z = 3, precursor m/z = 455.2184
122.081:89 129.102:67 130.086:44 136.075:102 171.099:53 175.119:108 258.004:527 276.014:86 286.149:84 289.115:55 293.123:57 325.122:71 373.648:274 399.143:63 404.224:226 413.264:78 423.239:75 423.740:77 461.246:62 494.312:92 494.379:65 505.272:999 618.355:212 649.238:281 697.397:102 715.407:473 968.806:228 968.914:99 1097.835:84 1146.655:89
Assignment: GGHM[+15.9949]YSPLTTQR - 99%
Monoisotopic mass: 1362.6350 Da
Precursor error: -1.2 ppm
Explained intensity: 61%
Cleavages seen: 6 of 11
From protein: Large ribosomal subunit protein uL4 (SS50377_18866, V6LLG6)
Residues: 87-98
Stretches of unproven order: G1-M4, Y5-S6, T10-Q11
Assignments: 136.08 = imm. Y, 175.12 = y(1), 286.15 = y(2)-17, 325.12 = b(6)(2+), 373.65 = b(7)(2+), 399.14 = b(4), 404.22 = y(3), 505.27 = y(4), 618.36 = y(5), 649.24 = b(6), 697.40 = y(6)-18, 715.41 = y(6)

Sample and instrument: The sample was sourced from Spironucleus salmonicida. Sample conditions: extract: native anti-HA co-immunoprecipitation eluate. The sample was digested using trypsin. MS instrument: Orbitrap Fusion Lumos.